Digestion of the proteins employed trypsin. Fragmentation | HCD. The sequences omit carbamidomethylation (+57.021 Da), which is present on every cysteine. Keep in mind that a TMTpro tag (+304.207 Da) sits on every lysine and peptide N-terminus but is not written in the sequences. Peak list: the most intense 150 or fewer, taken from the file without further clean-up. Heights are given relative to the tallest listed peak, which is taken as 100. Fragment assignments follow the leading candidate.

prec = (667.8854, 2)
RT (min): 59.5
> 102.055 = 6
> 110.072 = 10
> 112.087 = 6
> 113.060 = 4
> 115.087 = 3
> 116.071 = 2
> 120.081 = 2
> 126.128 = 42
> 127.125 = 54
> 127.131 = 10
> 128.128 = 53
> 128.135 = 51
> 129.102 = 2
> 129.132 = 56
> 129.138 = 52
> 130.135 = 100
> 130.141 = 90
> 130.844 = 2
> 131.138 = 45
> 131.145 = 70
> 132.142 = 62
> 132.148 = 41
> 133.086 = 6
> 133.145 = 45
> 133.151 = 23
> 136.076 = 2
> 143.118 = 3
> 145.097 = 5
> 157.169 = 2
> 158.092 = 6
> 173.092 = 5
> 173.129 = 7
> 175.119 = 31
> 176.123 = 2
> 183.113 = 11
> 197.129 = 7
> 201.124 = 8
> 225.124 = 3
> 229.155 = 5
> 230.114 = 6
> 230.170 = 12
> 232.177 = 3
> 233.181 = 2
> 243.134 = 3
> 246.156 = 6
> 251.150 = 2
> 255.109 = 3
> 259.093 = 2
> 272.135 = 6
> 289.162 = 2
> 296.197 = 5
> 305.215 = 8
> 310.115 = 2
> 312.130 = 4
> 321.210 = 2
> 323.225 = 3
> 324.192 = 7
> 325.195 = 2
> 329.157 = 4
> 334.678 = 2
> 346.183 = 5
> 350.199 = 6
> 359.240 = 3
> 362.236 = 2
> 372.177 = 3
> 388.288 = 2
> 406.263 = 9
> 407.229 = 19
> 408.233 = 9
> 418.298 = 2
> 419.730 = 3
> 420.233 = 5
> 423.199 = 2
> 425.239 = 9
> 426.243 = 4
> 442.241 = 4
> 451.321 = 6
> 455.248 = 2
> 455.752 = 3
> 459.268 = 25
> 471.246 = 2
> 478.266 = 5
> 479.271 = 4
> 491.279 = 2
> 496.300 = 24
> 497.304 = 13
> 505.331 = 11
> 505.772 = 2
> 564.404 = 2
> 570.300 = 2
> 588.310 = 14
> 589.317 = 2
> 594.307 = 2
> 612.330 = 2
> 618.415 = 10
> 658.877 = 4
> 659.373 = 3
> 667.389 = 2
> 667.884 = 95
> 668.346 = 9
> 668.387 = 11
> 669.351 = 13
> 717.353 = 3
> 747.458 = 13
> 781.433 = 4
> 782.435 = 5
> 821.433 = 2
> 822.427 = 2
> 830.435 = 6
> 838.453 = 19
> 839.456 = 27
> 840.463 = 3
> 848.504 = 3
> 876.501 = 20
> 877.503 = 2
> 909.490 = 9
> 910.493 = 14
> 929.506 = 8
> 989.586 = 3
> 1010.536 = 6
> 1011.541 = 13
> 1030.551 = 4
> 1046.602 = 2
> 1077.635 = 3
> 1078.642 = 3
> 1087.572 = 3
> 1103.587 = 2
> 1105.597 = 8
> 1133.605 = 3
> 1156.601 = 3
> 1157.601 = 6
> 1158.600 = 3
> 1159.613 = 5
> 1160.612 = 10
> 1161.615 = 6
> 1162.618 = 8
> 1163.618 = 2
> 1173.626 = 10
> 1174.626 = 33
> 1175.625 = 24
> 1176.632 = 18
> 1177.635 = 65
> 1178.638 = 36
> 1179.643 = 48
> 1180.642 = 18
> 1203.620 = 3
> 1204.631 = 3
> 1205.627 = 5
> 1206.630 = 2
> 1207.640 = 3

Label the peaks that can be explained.
102.055 Imm-E; 112.087 Imm-R-NH3; 126.128 reporter ion; 127.125 reporter ion; 127.131 reporter ion; 128.128 reporter ion; 128.135 reporter ion; 129.132 reporter ion; 129.138 reporter ion; 130.135 reporter ion; 130.141 reporter ion; 131.138 reporter ion; 131.145 reporter ion; 132.142 reporter ion; 132.148 reporter ion; 133.145 reporter ion; 133.151 reporter ion; 158.092 y1-NH3; 175.119 y1; 176.123 y1 13C; 272.135 y2-NH3; 289.162 y2; 305.215 intact tag; 329.157 y3-NH3; 346.183 y3; 372.177 int LEE; 406.263 b1; 442.241 y4-NH3; 459.268 y4; 471.246 int VLEE; 505.331 b2; 570.300 y5-H2O; 588.310 y5; 589.317 y5 13C; 618.415 b3; 658.877 precursor-H2O++; 659.373 precursor-H2O++ 13C; 667.884 precursor++; 668.387 precursor++ 13C; 717.353 y6; 747.458 b4; 830.435 y7; 848.504 a5; 876.501 b5; 877.503 b5 13C; 929.506 y8; 989.586 b6; 1046.602 b7

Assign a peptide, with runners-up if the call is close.
1. TVLEEIGNR (confidence 0.99)